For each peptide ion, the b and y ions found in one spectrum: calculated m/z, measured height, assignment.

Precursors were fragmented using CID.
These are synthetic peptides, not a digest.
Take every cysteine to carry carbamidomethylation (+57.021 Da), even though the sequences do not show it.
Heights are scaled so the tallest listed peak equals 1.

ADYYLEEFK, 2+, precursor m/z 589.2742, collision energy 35
<pre>
- (187.07, 0.08) (b2)
- (294.18, 0.13) (y2)
- (333.18, 0.01) (y5++)
- (350.13, 0.22) (b3)
- (423.22, 0.19) (y3)
- (496.24, 0.73) (y7++)
- (513.20, 0.24) (b4)
- (552.27, 0.59) (y4)
- (626.28, 0.29) (b5)
- (665.35, 1.00) (y5)
- (755.32, 0.18) (b6)
- (828.41, 0.76) (y6)
- (884.37, 0.12) (b7)
- (991.48, 0.71) (y7)
- (1031.44, 0.15) (b8)
- (1106.50, 0.03) (y8)
</pre>

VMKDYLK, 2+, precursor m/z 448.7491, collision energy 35
<pre>
- (147.11, 0.05) (y1)
- (231.12, 0.11) (b2)
- (260.20, 0.02) (y2)
- (269.65, 0.01) (y4++)
- (333.69, 0.08) (y5++)
- (359.21, 0.02) (b3)
- (399.21, 0.26) (y6++)
- (423.26, 0.25) (y3)
- (474.24, 0.20) (b4)
- (538.29, 0.20) (y4)
- (637.30, 0.04) (b5)
- (666.38, 1.00) (y5)
- (750.39, 0.19) (b6)
- (797.42, 0.24) (y6)
</pre>

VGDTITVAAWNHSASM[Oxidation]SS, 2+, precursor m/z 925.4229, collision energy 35
<pre>
- (272.12, 0.01) (b3)
- (340.12, 0.03) (y3)
- (373.17, 0.03) (b4)
- (427.15, 0.12) (y4)
- (486.26, 0.07) (b5)
- (498.19, 0.02) (y5)
- (582.74, 0.01) (y11++)
- (585.22, 0.03) (y6)
- (587.30, 0.04) (b6)
- (632.27, 0.01) (y12++)
- (633.32, 0.01) (b12++)
- (686.37, 0.16) (b7)
- (712.35, 0.03) (b14++)
- (722.28, 0.11) (y7)
- (739.34, 0.17) (y14++)
- (755.87, 0.02) (b15++)
- (757.41, 0.11) (b8)
- (789.86, 0.02) (y15++)
- (828.45, 0.12) (b9)
- (829.39, 0.17) (b16++)
- (836.32, 0.31) (y8)
- (847.38, 0.01) (y16++)
- (872.90, 0.25) (b17++)
- (875.89, 0.02) (y17++)
- (1014.53, 0.10) (b10)
- (1022.40, 0.50) (y9)
- (1093.44, 0.66) (y10)
- (1128.57, 0.06) (b11)
- (1164.47, 1.00) (y11)
- (1263.54, 0.18) (y12)
- (1265.63, 0.09) (b12)
- (1352.66, 0.04) (b13)
- (1364.59, 0.48) (y13)
- (1423.70, 0.62) (b14)
- (1477.67, 0.04) (y14)
- (1510.73, 0.11) (b15)
- (1657.76, 0.01) (b16)
- (1750.77, 0.01) (y17)
</pre>

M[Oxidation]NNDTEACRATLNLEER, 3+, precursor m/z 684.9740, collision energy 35
<pre>
- (217.11, 0.02) (y3++)
- (262.09, 0.08) (b2)
- (273.65, 0.01) (y4++)
- (304.16, 0.08) (y2)
- (376.13, 0.05) (b3)
- (387.21, 0.01) (y6++)
- (433.20, 0.08) (y3)
- (437.74, 0.01) (y7++)
- (473.25, 0.01) (y8++)
- (491.16, 0.08) (b4)
- (546.29, 0.09) (y4)
- (551.30, 0.14) (y9++)
- (554.71, 0.05) (b9++)
- (590.23, 0.04) (b10++)
- (592.20, 0.06) (b5)
- (631.32, 0.23) (y10++)
- (640.75, 0.13) (b11++)
- (660.33, 0.28) (y5)
- (666.84, 0.40) (y11++)
- (697.30, 0.01) (b12++)
- (721.25, 0.03) (b6)
- (731.36, 0.33) (y12++)
- (754.32, 0.03) (b13++)
- (773.42, 0.23) (y6)
- (781.88, 0.61) (y13++)
- (810.86, 0.03) (b14++)
- (839.40, 0.88) (y14++)
- (874.46, 0.09) (y7)
- (875.38, 0.09) (b15++)
- (896.42, 1.00) (y15++)
- (945.50, 0.15) (y8)
- (952.31, 0.02) (b8)
- (953.44, 0.31) (y16++)
- (1108.41, 0.01) (b9)
- (1179.45, 0.01) (b10)
- (1280.50, 0.01) (b11)
- (1332.67, 0.01) (y11)
- (1393.58, 0.01) (b12)
</pre>

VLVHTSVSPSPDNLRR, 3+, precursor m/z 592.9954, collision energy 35
<pre>
- (166.11, 0.01) (y2++)
- (175.12, 0.01) (y1)
- (213.16, 0.09) (b2)
- (225.15, 0.01) (b4++)
- (279.68, 0.12) (y4++)
- (312.23, 0.02) (b3)
- (319.19, 0.01) (b6++)
- (331.22, 0.01) (y2)
- (337.19, 0.01) (y5++)
- (385.72, 0.02) (y6++)
- (412.24, 0.01) (b8++)
- (429.23, 0.01) (y7++)
- (444.30, 0.01) (y3)
- (449.29, 0.10) (b4)
- (460.76, 0.01) (b9++)
- (477.76, 0.06) (y8++)
- (504.28, 0.02) (b10++)
- (521.28, 0.13) (y9++)
- (550.33, 0.10) (b5)
- (558.35, 0.04) (y4)
- (570.81, 0.09) (y10++)
- (610.32, 0.01) (b12++)
- (637.37, 0.03) (b6)
- (664.85, 1.00) (y12++)
- (667.34, 0.02) (b13++)
- (673.37, 0.01) (y5)
- (723.88, 0.01) (b14++)
- (733.38, 0.74) (y13++)
- (736.44, 0.03) (b7)
- (770.43, 0.01) (y6)
- (782.91, 0.53) (y14++)
- (801.93, 0.07) (b15++)
- (823.47, 0.02) (b8)
- (857.46, 0.01) (y7)
- (920.52, 0.01) (b9)
- (954.51, 0.01) (y8)
- (1007.55, 0.01) (b10)
- (1140.61, 0.01) (y10)
- (1219.63, 0.02) (b12)
</pre>

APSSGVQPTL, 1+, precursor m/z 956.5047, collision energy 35
<pre>
- (330.20, 0.09) (y3)
- (343.16, 0.01) (b4)
- (400.18, 0.05) (b5)
- (458.26, 0.12) (y4)
- (499.25, 0.12) (b6)
- (557.33, 0.01) (y5)
- (614.35, 0.01) (y6)
- (627.31, 1.00) (b7)
- (701.38, 0.08) (y7)
- (724.36, 0.03) (b8)
- (788.41, 0.06) (y8)
- (825.41, 0.14) (b9)
- (885.47, 0.04) (y9)
</pre>

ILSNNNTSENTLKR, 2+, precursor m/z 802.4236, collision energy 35
<pre>
- (227.18, 0.01) (b2)
- (303.21, 0.02) (y2)
- (314.21, 0.02) (b3)
- (416.30, 0.04) (y3)
- (424.24, 0.01) (y7++)
- (428.25, 0.02) (b4)
- (517.35, 0.09) (y4)
- (542.29, 0.02) (b5)
- (588.80, 0.08) (y10++)
- (631.39, 0.16) (y5)
- (645.82, 0.17) (y11++)
- (656.34, 0.04) (b6)
- (689.34, 1.00) (y12++)
- (715.37, 0.02) (b13++)
- (745.88, 0.25) (y13++)
- (757.38, 0.03) (b7)
- (760.43, 0.09) (y6)
- (844.42, 0.01) (b8)
- (847.46, 0.26) (y7)
- (948.51, 0.20) (y8)
- (973.46, 0.01) (b9)
- (1062.55, 0.14) (y9)
- (1087.50, 0.02) (b10)
- (1176.60, 0.12) (y10)
- (1188.55, 0.01) (b11)
- (1290.64, 0.02) (y11)
- (1301.63, 0.01) (b12)
- (1377.67, 0.12) (y12)
- (1429.73, 0.05) (b13)
- (1490.76, 0.01) (y13)
</pre>

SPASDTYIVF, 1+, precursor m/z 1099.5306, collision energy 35
<pre>
- (343.16, 0.01) (b4)
- (378.24, 0.01) (y3)
- (458.19, 0.09) (b5)
- (541.30, 0.03) (y4)
- (559.24, 0.04) (b6)
- (642.35, 0.01) (y5)
- (722.30, 0.22) (b7)
- (757.38, 0.01) (y6)
- (835.38, 0.69) (b8)
- (844.41, 0.01) (y7)
- (915.45, 0.01) (y8)
- (934.45, 1.00) (b9)
- (1012.50, 0.01) (y9)
</pre>

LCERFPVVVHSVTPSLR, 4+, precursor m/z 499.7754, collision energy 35
<pre>
- (175.12, 0.02) (y1)
- (188.12, 0.01) (y3++)
- (236.65, 0.13) (y4++)
- (274.12, 0.17) (b2)
- (280.14, 0.03) (b4++)
- (287.17, 0.05) (y5++)
- (288.20, 0.03) (y2)
- (299.50, 0.01) (y8+++)
- (332.53, 0.01) (y9+++)
- (353.67, 0.15) (b5++)
- (365.55, 0.01) (y10+++)
- (375.24, 0.04) (y3)
- (380.22, 0.04) (y7++)
- (398.57, 0.26) (y11+++)
- (402.20, 0.32) (b6++)
- (403.16, 0.13) (b3)
- (413.22, 0.15) (b10+++)
- (430.92, 0.31) (y12+++)
- (442.23, 0.28) (b11+++)
- (448.75, 0.96) (y8++)
- (451.73, 0.21) (b7++)
- (472.29, 0.48) (y4)
- (475.26, 0.13) (b12+++)
- (479.95, 0.05) (y13+++)
- (508.94, 0.05) (b13+++)
- (531.98, 0.10) (y14+++)
- (547.82, 0.41) (y10++)
- (550.80, 0.01) (b9++)
- (559.27, 0.03) (b4)
- (573.34, 0.36) (y5)
- (597.35, 1.00) (y11++)
- (607.99, 0.01) (b16+++)
- (619.33, 0.15) (b10++)
- (645.88, 0.16) (y12++)
- (662.85, 0.10) (b11++)
- (672.40, 0.27) (y6)
- (706.33, 0.19) (b5)
- (712.38, 0.03) (b12++)
- (719.41, 0.02) (y13++)
- (759.44, 0.12) (y7)
- (762.90, 0.04) (b13++)
- (797.46, 0.01) (y14++)
- (803.39, 0.01) (b6)
- (811.43, 0.01) (b14++)
- (854.95, 0.01) (b15++)
- (896.49, 0.02) (y8)
- (902.46, 0.02) (b7)
- (911.49, 0.01) (b16++)
- (942.00, 0.01) (y16++)
- (995.56, 0.01) (y9)
- (1001.52, 0.01) (b8)
- (1100.59, 0.01) (b9)
- (1193.70, 0.01) (y11)
</pre>

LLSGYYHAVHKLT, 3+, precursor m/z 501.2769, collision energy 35
<pre>
- (181.13, 0.01) (y3++)
- (227.18, 0.13) (b2)
- (233.15, 0.01) (y2)
- (249.66, 0.01) (y4++)
- (299.19, 0.01) (y5++)
- (314.21, 0.01) (b3)
- (334.71, 0.01) (y6++)
- (361.24, 0.01) (y3)
- (371.23, 0.01) (b4)
- (403.24, 0.01) (y7++)
- (417.71, 0.01) (b7++)
- (453.23, 0.01) (b8++)
- (484.77, 0.01) (y8++)
- (498.30, 0.01) (y4)
- (534.29, 0.01) (b5)
- (566.30, 0.02) (y9++)
- (594.81, 0.06) (y10++)
- (597.37, 0.01) (y5)
- (635.34, 0.01) (b11++)
- (638.33, 1.00) (y11++)
- (668.41, 0.01) (y6)
- (691.88, 0.01) (b12++)
- (694.87, 0.12) (y12++)
- (805.47, 0.01) (y7)
- (834.41, 0.01) (b7)
- (905.45, 0.01) (b8)
</pre>

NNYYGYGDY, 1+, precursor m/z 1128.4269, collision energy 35
<pre>
- (354.13, 0.01) (y3)
- (392.16, 0.36) (b3)
- (517.19, 0.09) (y4)
- (555.22, 0.26) (b4)
- (574.21, 0.21) (y5)
- (612.24, 0.15) (b5)
- (737.28, 1.00) (y6)
- (775.30, 0.49) (b6)
- (832.33, 0.11) (b7)
- (900.34, 0.46) (y7)
- (947.35, 0.60) (b8)
- (1014.38, 0.07) (y8)
</pre>

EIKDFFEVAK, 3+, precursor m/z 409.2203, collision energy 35
<pre>
- (147.11, 0.10) (y1)
- (159.11, 0.01) (y3++)
- (186.12, 0.01) (b3++)
- (218.15, 0.07) (y2)
- (223.63, 0.06) (y4++)
- (243.13, 0.01) (b2)
- (297.17, 0.16) (y5++)
- (317.17, 0.37) (b5++)
- (317.22, 0.37) (y3)
- (370.70, 0.01) (y6++)
- (428.22, 0.03) (y7++)
- (446.26, 1.00) (y4)
- (455.22, 0.01) (b7++)
- (492.26, 0.04) (y8++)
- (504.76, 0.02) (b8++)
- (540.27, 0.01) (b9++)
- (548.81, 0.01) (y9++)
- (593.33, 0.07) (y5)
- (633.32, 0.01) (b5)
- (740.40, 0.01) (y6)
- (855.42, 0.01) (y7)
- (909.44, 0.01) (b7)
</pre>

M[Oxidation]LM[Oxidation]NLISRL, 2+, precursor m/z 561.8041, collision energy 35
<pre>
- (261.13, 0.13) (b2)
- (288.20, 0.12) (y2)
- (301.21, 0.01) (y5++)
- (358.23, 0.01) (y6++)
- (375.24, 0.60) (y3)
- (408.16, 0.13) (b3)
- (488.29, 0.59) (y8++)
- (488.32, 0.59) (y4)
- (496.26, 1.00) (b8++)
- (522.21, 0.07) (b4)
- (601.40, 0.12) (y5)
- (635.29, 0.34) (b5)
- (715.45, 0.23) (y6)
- (748.37, 0.28) (b6)
- (835.41, 0.06) (b7)
- (862.48, 0.27) (y7)
- (975.57, 0.02) (y8)
- (991.51, 0.04) (b8)
</pre>